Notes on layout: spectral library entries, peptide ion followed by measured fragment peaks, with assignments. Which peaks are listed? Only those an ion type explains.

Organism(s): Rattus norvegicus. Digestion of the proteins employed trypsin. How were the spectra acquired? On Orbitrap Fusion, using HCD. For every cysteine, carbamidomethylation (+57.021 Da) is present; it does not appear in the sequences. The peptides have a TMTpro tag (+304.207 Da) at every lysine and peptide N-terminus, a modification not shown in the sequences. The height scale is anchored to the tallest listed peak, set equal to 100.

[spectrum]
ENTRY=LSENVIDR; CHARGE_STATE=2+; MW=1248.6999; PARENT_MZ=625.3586
157.109 3 y1-H2O
158.093 12 y1-NH3
175.119 100 y1
186.124 3 NV-CO internal
199.071 1 SE-H2O internal
201.123 1 ID-CO internal
214.119 3 NV internal
217.082 2 SE internal
229.118 1 ID internal
244.093 2 EN internal
273.119 8 y2-NH3
290.146 5 y2
305.214 7 tag ion
313.114 1 SEN-H2O internal
327.202 1 NVI internal
331.125 7 SEN internal
343.161 1 ENV internal
386.204 4 y3-NH3
390.304 6 a1
403.230 4 y3
418.299 16 b1
430.193 8 SENV internal
442.229 1 NVID internal
485.271 1 y4-NH3
487.320 2 b2-H2O
502.299 3 y4
505.331 5 b2
599.315 8 y5-NH3
606.378 2 a3
616.341 20 y5
634.374 11 b3
720.422 3 a4
745.385 3 y6
748.417 28 b4
819.491 5 a5
829.472 1 b5-H2O
832.416 7 y7
847.485 13 b5
960.569 1 b6
Confidence: 99%

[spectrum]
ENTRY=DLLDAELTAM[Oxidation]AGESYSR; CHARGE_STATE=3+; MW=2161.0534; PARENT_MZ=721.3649
136.076 14 Imm-Y
145.097 4 TA-CO internal
155.082 13 TA-H2O internal
158.093 8 y1-NH3
159.077 8 DA-CO internal
173.092 8 TA internal
175.119 22 y1
187.072 9 DA internal
187.144 2 LT-CO internal
197.129 7 LT-H2O internal
201.087 13 AE internal
215.139 7 LT internal
223.108 3 SY-CO internal
229.119 12 LD internal
245.124 5 y2-NH3
251.103 3 SY internal
262.151 4 y2
305.214 6 tag ion
316.114 7 DAE internal
342.203 5 LLD internal
408.188 3 y3-NH3
420.242 52 b1
425.215 5 y3
494.236 3 y4-H2O
505.331 7 a2
512.247 27 y4
533.326 76 b2
618.416 5 a3
641.290 7 y5
646.410 38 b3
698.312 12 y6
761.437 100 b4
769.349 15 y7
804.481 3 a5
832.474 42 b5
852.387 3 y8-CH4SO
923.423 34 y9-CH4SO
933.522 6 a6
961.517 50 b6
1024.470 43 y10-CH4SO
1074.599 4 b7
1137.555 15 y11-CH4SO
1266.598 7 y12-CH4SO
1337.635 6 y13-CH4SO
1452.661 5 y14-CH4SO
Confidence: 90%